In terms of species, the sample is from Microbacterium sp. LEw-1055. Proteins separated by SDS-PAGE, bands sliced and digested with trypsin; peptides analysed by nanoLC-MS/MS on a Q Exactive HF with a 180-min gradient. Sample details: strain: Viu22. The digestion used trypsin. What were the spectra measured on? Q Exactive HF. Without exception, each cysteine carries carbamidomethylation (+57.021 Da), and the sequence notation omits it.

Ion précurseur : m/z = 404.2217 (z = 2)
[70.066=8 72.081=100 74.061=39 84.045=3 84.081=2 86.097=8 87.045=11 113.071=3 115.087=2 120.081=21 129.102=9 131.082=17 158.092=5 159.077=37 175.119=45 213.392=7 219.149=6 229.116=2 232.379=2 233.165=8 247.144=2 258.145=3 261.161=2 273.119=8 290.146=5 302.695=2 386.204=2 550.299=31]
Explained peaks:
175.119,y1+
290.146,y2+
550.299,y4+
159.077,b2+
258.145,b3+
158.092,y1-NH3+
273.119,y2-NH3+
386.204,y3-NH3+
74.061,a1+
131.082,a2+
219.149,int VF-CO
233.165,int FL-CO
247.144,int VF
261.161,int FL
72.081,imm V
86.097,imm L/I
120.081,imm F
Assignment: TGVFLDR, high
Elemental formula: C36H58N10O11
Calculated mass: 806.4287 Da
Precursor error: +0.2 ppm
Matched intensity: 87%
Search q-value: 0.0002
Stretches of unproven order: T1-G2, F4-L5